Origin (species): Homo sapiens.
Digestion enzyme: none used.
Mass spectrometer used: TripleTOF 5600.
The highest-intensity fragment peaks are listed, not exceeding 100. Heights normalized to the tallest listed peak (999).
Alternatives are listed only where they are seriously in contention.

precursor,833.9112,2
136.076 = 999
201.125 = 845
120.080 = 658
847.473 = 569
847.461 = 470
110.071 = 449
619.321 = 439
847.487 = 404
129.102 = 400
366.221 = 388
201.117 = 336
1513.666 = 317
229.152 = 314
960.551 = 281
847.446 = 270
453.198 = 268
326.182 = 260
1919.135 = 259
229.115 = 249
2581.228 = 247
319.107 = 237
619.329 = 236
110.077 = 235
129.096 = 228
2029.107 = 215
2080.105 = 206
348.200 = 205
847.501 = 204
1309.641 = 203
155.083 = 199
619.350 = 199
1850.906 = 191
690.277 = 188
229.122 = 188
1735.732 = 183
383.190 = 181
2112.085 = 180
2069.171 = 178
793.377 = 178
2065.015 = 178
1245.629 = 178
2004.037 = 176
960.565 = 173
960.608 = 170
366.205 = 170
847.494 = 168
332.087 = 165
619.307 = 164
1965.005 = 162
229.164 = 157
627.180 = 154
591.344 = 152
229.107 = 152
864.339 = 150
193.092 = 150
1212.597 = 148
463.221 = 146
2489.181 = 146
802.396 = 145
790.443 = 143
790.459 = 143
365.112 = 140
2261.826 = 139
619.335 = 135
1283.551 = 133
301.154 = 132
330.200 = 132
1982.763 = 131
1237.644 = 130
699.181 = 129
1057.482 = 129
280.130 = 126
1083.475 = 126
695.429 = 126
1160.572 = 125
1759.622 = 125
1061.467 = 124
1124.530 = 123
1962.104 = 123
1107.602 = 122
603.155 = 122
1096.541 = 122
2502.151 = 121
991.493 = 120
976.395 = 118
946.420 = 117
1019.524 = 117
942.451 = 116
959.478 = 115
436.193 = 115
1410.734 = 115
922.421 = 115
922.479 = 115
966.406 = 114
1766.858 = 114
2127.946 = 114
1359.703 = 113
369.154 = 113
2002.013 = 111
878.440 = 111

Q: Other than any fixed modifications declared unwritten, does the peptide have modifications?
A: Yes, as follows: oxidation on M6.

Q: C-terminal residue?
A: The residue is leucine or isoleucine (L/I).

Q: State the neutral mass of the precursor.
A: 1665.808 Da, where the mass equals 2 times (m/z − 1.00728).

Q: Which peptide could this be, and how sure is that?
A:
* DLEDSM(ox)IGPEVVHPL, 0.99

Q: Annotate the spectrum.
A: immonium H at 110.071 | a2 at 201.125 | b2 at 229.115 | y2 at 229.152 | y3-H2O at 348.200 | y3 at 366.221 | y7 at 790.443 | y8 at 847.473 | y9 at 960.551 | y10 at 1107.602 | y12-CH4SO at 1245.629 | b12-H2O at 1283.551 | y12 at 1309.641